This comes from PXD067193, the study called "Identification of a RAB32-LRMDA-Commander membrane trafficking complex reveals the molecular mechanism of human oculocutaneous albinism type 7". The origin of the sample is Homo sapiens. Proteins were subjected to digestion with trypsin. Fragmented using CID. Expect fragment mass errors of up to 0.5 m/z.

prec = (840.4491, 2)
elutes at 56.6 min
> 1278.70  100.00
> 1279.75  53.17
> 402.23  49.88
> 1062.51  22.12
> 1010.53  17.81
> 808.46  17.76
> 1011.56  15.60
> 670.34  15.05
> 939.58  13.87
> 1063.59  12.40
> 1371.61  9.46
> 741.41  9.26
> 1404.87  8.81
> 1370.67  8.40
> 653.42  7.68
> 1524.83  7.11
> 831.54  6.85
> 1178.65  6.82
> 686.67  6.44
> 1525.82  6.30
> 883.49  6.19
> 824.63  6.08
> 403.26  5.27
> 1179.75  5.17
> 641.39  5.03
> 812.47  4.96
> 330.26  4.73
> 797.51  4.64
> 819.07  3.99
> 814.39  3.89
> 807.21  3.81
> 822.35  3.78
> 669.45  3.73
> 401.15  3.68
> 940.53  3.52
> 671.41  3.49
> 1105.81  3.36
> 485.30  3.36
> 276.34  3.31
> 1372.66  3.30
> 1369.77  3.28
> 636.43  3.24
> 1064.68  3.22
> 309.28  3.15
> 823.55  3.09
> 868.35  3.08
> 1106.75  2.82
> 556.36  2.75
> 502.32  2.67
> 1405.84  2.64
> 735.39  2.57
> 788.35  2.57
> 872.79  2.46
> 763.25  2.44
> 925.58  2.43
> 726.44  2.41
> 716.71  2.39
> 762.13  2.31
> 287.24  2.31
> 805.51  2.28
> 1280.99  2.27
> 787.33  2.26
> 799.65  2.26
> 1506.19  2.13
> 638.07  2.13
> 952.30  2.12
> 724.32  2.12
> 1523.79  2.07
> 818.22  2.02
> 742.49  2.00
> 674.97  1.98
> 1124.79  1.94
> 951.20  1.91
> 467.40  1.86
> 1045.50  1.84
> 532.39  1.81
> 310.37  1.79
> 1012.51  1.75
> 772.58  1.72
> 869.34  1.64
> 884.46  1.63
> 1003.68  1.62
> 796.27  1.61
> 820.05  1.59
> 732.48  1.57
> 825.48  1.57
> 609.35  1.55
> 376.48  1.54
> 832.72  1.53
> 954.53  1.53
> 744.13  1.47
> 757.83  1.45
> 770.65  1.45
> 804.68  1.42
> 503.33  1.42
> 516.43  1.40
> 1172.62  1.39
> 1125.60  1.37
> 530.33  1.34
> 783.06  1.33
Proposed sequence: [TMT6plex]-GDPGLGAAAAPAPETR (99%)
Formula: C69[13C]4H119N20[15N]O24
Theoretical neutral mass: 1678.8841 Da
Precursor mass error: -0.3 ppm
Intensity explained: 62%
Bonds covered: 10 of 15
Protein match: Ras-related protein Rab-32 (RAB32, Q13637)
Species: Homo sapiens
Order taken from the database: P3-L5, P11-A12, P13-E14, T15-R16
Annotated peaks:
1278.70  y14
1279.75  y14 isotope
402.23  b2
1010.53  b10
1011.56  y11
670.34  y6
939.58  b9
741.41  y7
1404.87  b14
653.42  y6-NH3
831.54  parent-H2O 2+
1178.65  b12
883.49  y9
403.26  b2 isotope
1179.75  b12 isotope
641.39  a5
812.47  y8
797.51  b7
669.45  b5
940.53  b9 isotope
671.41  y6 isotope
485.30  y4-NH3
868.35  b8
502.32  y4
1405.84  b14 isotope
726.44  b6
287.24  b1
724.32  y7-NH3
742.49  y7 isotope
1012.51  y11 isotope
869.34  b8 isotope
884.46  y9 isotope